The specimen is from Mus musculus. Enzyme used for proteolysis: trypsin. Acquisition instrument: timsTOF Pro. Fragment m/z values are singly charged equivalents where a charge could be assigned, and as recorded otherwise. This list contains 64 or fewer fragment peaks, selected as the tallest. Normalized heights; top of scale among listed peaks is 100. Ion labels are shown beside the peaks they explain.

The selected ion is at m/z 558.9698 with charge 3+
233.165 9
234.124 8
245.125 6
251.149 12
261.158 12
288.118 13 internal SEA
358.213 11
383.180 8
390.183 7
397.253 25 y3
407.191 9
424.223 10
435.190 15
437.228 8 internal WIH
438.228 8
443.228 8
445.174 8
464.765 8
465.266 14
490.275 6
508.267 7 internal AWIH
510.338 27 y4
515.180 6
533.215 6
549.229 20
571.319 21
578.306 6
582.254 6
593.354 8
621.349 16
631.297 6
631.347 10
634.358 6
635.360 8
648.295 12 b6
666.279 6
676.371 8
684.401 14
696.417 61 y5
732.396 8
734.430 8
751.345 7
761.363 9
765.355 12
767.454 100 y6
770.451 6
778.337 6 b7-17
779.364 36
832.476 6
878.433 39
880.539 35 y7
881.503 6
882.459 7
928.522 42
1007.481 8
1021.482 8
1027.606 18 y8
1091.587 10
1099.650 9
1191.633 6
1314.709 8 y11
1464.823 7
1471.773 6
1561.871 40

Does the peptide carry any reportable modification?
Negative.

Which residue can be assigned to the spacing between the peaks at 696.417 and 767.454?
Delta = 71.037; match: alanine (A) (residue mass 71.037).

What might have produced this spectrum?
VNFSEAFIAWIHIK (0.99)